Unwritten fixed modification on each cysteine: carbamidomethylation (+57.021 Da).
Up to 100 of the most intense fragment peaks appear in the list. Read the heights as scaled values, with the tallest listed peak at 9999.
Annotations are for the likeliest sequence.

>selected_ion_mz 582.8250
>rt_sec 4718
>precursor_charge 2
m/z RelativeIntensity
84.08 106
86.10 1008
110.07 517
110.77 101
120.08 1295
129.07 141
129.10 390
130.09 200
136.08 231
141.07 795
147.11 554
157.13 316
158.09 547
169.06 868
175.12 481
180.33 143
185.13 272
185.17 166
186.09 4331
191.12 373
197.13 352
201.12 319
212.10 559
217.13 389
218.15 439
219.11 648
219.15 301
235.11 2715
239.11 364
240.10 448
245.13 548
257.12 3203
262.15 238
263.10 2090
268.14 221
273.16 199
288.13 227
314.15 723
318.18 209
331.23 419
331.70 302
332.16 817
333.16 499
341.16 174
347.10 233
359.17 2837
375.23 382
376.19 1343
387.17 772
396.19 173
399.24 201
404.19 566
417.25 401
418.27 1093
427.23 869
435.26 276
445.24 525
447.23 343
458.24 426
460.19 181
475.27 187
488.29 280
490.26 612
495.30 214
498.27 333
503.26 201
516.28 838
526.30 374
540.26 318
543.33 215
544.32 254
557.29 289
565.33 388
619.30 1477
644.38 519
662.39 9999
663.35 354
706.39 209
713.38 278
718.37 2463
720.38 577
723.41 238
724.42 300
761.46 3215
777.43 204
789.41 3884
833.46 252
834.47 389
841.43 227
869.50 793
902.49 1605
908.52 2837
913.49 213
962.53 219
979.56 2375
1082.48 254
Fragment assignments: 147.11 -> y1+ +K; 218.15 -> y2+ +A; 331.23 -> y3+ +L; 418.27 -> y4+ +S; 565.33 -> y5+ +F; 662.39 -> y6+ +P; 331.70 -> y6++; 761.46 -> y7+ +V; 908.52 -> y8+ +F; 979.56 -> y9+ +A; 186.09 -> b2+ +AN; 257.12 -> b3+ +A; 404.19 -> b4+ +F; 503.26 -> b5+ +V; 129.10 -> y1-H2O+; 130.09 -> y1-NH3+; 201.12 -> y2-NH3+; 644.38 -> y6-H2O+; 962.53 -> y9-NH3+; 169.06 -> b2-NH3+; 239.11 -> b3-H2O+; 240.10 -> b3-NH3+; 387.17 -> b4-NH3+; 158.09 -> a2+; 475.27 -> a5+; 157.13 -> internal-LA-CO; 185.13 -> internal-LA; 191.12 -> internal-AF-CO; 197.13 -> internal-VP; 217.13 -> internal-PF-CO; 219.11 -> internal-AF; 235.11 -> internal-FS; 245.13 -> internal-PF; 314.15 -> internal-PFS-H2O; 318.18 -> internal-AFV; 332.16 -> internal-PFS; 333.16 -> internal-NAF; 445.24 -> internal-PFSL; 516.28 -> internal-PFSLA; 84.08 -> imm. K-NH3; 86.10 -> imm. L/I; 120.08 -> imm. F
Proposed peptides:
1. ANAFVPFSLAK (prob. 99%)
Modified residues: none | Chemical formula: C56H85N13O14 | Precursor mass error: +1.3 ppm | Bond coverage: 9 of 10 | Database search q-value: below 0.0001 | Species: Toxoplasma gondii | Precursor neutral mass: 1163.635 Da | Residues the ladder does not order: A1-N2

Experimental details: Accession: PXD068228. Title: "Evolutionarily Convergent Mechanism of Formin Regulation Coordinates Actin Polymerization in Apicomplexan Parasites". Sample: Toxoplasma gondii ME49. Experimental condition: strain: ME49; extract: in-gel tryptic digest. The enzyme used for digestion was trypsin. Data were collected on Orbitrap Eclipse.